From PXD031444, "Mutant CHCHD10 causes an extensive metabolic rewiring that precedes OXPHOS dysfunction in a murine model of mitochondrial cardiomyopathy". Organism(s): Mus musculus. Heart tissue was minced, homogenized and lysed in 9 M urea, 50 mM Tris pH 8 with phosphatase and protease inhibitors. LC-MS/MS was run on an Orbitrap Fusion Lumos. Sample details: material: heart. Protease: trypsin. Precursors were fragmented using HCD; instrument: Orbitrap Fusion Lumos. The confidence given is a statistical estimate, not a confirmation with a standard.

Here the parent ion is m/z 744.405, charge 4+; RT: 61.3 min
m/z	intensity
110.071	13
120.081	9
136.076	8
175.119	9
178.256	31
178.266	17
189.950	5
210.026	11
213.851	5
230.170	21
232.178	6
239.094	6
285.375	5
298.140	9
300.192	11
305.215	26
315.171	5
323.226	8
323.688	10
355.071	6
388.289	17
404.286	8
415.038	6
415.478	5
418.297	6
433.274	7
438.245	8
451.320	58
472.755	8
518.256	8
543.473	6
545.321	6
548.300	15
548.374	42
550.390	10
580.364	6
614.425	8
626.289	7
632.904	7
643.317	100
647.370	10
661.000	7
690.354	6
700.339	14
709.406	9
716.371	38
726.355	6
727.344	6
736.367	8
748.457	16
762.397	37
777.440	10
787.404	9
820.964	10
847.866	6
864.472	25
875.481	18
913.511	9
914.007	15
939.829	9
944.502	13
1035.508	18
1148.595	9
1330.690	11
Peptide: [+304.2071]-QDVDLC[+57.0215]LVSSC[+57.0215]EFK[+304.2071]HPK[+304.2071]
Estimated probability: 99%
Next best: none
Modified residues: a TMTpro tag on the N-terminus, carbamidomethylation on C6, carbamidomethylation on C11, a TMTpro tag on K14 and a TMTpro tag on K17 | Intensity explained: 39% | Backbone bonds with an ion: 13 of 16 | From protein: Microtubule-associated protein 1B (Map1b, P14873) | Protein positions: 2074-2090 | Organism: Mus musculus | Neutral mass: 2973.591 Da | Order taken from the database: C11-E12, F13-H15
Interpreted peaks:
110.071: imm. H
120.081: imm. F
300.192: int LVS
305.215: whole tag
433.274: b1
451.320: y1
548.300: b2
548.374: y2
632.904: y5++
647.370: b3
762.397: b4
777.440: y7++
820.964: y8++
864.472: y9++
875.481: b5
914.007: y10++
1035.508: b6
1148.595: b7